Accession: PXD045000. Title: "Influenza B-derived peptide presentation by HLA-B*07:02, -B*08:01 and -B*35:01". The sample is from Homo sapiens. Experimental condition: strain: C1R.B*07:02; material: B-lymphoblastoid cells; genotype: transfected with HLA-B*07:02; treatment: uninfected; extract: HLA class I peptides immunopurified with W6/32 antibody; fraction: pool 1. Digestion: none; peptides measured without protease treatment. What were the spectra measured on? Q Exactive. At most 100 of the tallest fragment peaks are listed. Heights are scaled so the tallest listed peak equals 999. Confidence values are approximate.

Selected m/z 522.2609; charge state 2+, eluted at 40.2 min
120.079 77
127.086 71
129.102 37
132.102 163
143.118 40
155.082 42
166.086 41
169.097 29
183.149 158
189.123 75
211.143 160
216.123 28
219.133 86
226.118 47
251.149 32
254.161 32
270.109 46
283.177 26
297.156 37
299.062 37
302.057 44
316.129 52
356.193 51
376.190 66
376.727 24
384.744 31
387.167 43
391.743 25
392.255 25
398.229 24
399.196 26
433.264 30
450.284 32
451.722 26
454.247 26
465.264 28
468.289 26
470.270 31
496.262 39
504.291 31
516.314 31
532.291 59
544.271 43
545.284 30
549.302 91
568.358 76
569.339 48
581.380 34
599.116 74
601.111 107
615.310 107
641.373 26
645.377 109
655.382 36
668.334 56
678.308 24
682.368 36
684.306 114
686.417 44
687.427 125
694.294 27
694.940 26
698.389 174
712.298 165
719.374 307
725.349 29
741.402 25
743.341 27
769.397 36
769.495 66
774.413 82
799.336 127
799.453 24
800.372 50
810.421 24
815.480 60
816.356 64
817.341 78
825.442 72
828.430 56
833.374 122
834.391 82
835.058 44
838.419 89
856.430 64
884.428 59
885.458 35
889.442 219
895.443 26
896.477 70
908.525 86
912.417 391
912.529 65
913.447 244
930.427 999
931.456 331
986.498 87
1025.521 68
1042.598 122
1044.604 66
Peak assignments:
132.102,y1
376.190,y3
532.291,y4
645.377,y5
774.413,y6
889.442,y7
986.498,y8
155.082,b2
270.109,b3
668.334,b6
912.417,b8
581.380,y5-64
825.442,y7-64
127.086,a2
884.428,a8
ID: GPDELRPM[+15.9949]L
How sure: almost certain, 99%
Chemical formula: C44H74N12O15S | Mass error: -4.3 ppm | Intensity explained: 19% | Backbone bonds with an ion: 7 of 8 | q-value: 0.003 | From protein: WD repeat-containing protein 19 (WDR19, Q8NEZ3) | Taxon: Homo sapiens | Measured neutral mass: 1042.507 Da | Order not fixed by the main ion series: P7-M8